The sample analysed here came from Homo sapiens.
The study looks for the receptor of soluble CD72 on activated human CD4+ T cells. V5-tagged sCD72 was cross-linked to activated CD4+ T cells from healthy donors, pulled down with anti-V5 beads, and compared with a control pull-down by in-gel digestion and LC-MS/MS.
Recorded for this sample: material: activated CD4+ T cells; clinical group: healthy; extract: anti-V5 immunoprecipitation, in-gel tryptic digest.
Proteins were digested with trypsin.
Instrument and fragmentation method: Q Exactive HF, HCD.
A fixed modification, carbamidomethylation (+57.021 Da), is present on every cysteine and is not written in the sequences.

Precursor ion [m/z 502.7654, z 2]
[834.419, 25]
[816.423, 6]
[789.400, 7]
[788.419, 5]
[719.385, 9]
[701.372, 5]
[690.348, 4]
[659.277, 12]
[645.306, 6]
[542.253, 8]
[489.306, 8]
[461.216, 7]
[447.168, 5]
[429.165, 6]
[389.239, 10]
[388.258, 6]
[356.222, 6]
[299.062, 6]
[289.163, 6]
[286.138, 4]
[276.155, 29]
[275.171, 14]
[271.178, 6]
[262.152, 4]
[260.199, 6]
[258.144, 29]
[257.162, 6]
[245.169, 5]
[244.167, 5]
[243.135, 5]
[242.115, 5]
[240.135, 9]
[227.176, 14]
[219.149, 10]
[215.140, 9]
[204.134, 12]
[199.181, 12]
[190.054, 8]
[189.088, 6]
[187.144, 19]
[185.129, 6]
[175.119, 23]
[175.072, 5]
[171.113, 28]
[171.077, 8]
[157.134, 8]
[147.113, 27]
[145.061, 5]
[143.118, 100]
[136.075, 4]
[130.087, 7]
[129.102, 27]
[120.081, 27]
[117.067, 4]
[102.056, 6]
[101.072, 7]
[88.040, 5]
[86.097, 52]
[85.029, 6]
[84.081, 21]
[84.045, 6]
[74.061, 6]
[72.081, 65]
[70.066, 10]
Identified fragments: 147.113 (y1 +K) | 275.171 (y2 +Q) | 388.258 (y3 +L) | 489.306 (y4 +T) | 719.385 (y6 +TE) | 834.419 (y7 +D) | 171.113 (b2 +AV) | 286.138 (b3 +D) | 129.102 (y1-H2O) | 130.087 (y1-NH3) | 257.162 (y2-H2O) | 701.372 (y6-H2O) | 143.118 (a2) | 258.144 (a3) | 187.144 (int. TL-CO) | 215.140 (int. TL) | 447.168 (int. DTET) | 72.081 (imm. V) | 74.061 (imm. T) | 84.045 (imm. E-H2O) | 84.081 (imm. K-NH3) | 86.097 (imm. L/I) | 88.040 (imm. D) | 101.072 (imm. Q) | 102.056 (imm. E)
ID: AVDTETLQK
Confidence in the match: almost certain
Competing matches: none found
Monoisotopic mass: 1003.5186 Da
Precursor mass error: -2.3 ppm
Share of listed intensity explained: 60%
Backbone bonds with an ion: 6 of 8
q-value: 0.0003
Organism: Homo sapiens